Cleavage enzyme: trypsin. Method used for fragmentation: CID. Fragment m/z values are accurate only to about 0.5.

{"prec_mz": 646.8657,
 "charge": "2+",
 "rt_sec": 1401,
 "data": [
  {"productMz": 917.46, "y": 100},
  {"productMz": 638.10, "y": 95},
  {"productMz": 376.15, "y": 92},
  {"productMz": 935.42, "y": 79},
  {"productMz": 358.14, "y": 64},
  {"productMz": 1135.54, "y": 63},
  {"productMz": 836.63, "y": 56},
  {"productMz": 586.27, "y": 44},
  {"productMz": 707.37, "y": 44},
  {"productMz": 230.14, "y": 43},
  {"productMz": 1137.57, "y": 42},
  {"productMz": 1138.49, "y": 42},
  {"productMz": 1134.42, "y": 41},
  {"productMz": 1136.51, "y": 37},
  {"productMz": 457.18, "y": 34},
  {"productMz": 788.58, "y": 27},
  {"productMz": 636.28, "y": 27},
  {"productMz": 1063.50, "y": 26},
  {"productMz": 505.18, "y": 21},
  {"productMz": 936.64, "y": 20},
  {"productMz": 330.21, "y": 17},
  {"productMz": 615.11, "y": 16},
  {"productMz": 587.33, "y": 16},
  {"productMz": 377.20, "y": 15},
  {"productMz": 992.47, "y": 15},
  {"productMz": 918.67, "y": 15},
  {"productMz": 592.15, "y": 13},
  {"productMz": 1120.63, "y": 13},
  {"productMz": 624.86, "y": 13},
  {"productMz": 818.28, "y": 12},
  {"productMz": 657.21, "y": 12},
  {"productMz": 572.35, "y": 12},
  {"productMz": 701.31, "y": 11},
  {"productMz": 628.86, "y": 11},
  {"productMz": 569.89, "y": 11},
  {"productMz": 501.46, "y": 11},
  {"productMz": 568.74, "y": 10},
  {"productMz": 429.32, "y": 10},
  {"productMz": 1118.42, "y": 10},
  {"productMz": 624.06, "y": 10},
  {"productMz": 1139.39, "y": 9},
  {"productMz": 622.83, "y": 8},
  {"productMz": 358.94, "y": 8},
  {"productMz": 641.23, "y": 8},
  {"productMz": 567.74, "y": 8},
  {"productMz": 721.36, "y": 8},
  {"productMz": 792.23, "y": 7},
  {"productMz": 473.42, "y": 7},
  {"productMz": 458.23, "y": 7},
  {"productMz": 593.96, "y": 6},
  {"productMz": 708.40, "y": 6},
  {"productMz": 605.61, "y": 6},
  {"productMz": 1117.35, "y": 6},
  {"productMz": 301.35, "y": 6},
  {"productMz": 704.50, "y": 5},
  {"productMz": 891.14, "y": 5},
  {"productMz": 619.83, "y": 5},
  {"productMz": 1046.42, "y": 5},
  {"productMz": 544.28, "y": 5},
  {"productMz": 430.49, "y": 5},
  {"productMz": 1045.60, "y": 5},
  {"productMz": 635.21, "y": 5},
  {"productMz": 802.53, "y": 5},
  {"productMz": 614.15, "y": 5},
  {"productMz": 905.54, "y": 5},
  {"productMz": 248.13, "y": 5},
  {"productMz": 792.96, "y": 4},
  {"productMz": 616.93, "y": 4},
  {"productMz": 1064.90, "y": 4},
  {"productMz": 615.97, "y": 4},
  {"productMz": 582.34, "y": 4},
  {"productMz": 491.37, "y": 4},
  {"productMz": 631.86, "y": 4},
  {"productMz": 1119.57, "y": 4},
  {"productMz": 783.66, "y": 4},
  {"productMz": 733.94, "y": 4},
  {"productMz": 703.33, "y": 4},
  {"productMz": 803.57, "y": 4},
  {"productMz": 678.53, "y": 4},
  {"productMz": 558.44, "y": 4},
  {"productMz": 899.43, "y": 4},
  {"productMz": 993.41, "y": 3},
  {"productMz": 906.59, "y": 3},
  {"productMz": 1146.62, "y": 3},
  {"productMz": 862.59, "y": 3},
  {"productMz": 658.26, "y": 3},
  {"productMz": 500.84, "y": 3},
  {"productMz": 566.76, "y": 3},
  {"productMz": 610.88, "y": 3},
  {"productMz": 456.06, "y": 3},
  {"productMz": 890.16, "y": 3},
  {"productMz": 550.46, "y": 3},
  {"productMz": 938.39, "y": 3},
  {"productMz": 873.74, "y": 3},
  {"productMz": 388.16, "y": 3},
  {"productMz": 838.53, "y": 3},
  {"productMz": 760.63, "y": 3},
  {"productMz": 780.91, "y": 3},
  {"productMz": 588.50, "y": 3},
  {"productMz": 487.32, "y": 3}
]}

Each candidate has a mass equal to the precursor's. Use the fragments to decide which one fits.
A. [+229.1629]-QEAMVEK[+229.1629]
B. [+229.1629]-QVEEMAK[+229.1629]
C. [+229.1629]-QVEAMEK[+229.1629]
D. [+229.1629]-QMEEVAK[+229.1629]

Select C ([+229.1629]-QVEAMEK[+229.1629]). Matched b and y ions stand at 8 for A, 8 for B, 12 for C and 4 for D.

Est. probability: 98%
Peak labels: 917.46 (b6), 638.10 (p-H2O^2), 376.15 (y1), 935.42 (y6), 358.14 (b1), 586.27 (b3), 707.37 (y4), 457.18 (b2), 636.28 (y3), 505.18 (y2), 330.21 (a1), 587.33 (b3 13C), 377.20 (y1 13C), 818.28 (y5-H2O), 657.21 (b4), 429.32 (a2), 358.94 (b1 13C), 458.23 (b2 13C), 708.40 (y4 13C), 899.43 (b6-H2O), 658.26 (b4 13C), 487.32 (y2-H2O)